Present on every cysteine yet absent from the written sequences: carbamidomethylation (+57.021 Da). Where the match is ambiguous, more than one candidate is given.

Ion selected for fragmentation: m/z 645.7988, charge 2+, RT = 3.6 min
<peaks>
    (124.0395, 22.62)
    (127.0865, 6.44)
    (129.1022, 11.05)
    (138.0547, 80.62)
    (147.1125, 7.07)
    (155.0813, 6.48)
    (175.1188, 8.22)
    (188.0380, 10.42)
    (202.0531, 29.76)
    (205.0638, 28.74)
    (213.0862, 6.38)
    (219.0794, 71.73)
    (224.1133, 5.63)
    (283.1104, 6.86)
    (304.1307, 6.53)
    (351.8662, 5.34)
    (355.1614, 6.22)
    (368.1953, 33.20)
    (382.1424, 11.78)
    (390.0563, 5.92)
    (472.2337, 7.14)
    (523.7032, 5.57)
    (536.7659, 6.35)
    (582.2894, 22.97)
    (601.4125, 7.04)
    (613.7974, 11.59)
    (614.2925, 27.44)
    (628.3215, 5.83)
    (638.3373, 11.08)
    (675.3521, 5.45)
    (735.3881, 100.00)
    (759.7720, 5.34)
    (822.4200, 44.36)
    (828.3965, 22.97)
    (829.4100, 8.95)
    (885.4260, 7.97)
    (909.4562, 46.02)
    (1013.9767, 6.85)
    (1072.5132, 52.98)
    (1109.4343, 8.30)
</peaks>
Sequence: AM[Oxidation]YSSPPTHGAR (confident)
Formula: C54H83N17O18S
Monoisotopic mass: 1289.5823 Da
Share of listed intensity explained: 51%
Bond coverage: 6 of 11
Protein: Aspartate aminotransferase, cytoplasmic (aatB, Q54SF7)
Order not shown by the fragments: A1-M2, P7-A11
Peak identities: 155.08 [b2-CH4SO]; 175.12 [y1]; 219.08 [b2]; 368.20 [y7²⁺]; 382.14 [b3]; 536.77 [y10²⁺]; 613.80 [precursor-CH4SO²⁺]; 638.34 [y6]; 735.39 [y7]; 822.42 [y8]; 909.46 [y9]; 1072.51 [y10]

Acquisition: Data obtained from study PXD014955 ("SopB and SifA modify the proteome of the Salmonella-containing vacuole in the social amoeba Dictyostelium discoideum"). The study covers Dictyostelium discoideum and Salmonella enterica subsp. enterica serovar Typhimurium str. 14028S. Sample details: fraction: gel slice 6. The enzyme used for digestion was trypsin. Which instrument and fragmentation? Q Exactive and HCD.